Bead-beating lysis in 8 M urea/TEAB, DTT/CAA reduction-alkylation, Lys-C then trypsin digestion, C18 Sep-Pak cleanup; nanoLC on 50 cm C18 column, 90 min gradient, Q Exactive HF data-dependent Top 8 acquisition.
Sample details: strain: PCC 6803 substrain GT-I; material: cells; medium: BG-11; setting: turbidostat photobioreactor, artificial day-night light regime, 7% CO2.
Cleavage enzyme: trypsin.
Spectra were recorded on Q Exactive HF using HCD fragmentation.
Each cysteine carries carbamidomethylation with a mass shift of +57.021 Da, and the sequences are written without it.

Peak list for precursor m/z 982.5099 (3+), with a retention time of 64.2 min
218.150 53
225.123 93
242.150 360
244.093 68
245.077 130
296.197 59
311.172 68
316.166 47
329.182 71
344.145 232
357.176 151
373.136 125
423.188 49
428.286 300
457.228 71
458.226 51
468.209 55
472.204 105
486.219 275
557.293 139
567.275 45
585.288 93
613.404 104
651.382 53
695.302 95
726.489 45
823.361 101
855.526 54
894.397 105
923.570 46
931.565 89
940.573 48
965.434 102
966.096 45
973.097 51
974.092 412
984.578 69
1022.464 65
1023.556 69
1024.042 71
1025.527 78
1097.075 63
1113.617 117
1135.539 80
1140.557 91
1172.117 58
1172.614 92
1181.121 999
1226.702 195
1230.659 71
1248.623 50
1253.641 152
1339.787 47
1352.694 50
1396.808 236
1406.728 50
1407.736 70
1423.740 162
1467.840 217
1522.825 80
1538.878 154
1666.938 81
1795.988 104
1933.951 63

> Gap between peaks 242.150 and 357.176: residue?
Observed 115.026, residue mass 115.027, matched to aspartate (D).

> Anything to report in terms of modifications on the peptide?
No modifications to list.

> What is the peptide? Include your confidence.
* LQDEVPAFSYEQAAGIIEEELGKPIAK: 0.99

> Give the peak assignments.
1181.121 = y(22)++, 242.150 = b(2), 428.286 = y(4), 486.219 = b(4), 1396.808 = y(13), 344.145 = internal-DEV, 1467.840 = y(14), 1226.702 = y(11), 1538.878 = y(15), 357.176 = b(3), 557.293 = a(5), 245.077 = internal-DE, 373.136 = internal-QDE, 1113.617 = y(10), 472.204 = internal-QDEV, 1795.988 = y(17), 613.404 = y(6), 695.302 = internal-PAFSYE, 225.123 = b(2)-NH3, 585.288 = b(5), 1172.614 = y(22)-NH3++, 1666.938 = y(16), 1230.659 = y(23)++, 329.182 = a(3), 984.578 = y(9), 244.093 = internal-QD, 1097.075 = y(20)++, 1172.117 = y(22)-H2O++, 468.209 = b(4)-H2O, 855.526 = y(8), 218.150 = y(2), 458.226 = a(4), 1352.694 = y(25)++, 316.166 = internal-PAF, 1339.787 = y(12), 567.275 = b(5)-H2O, 726.489 = y(7)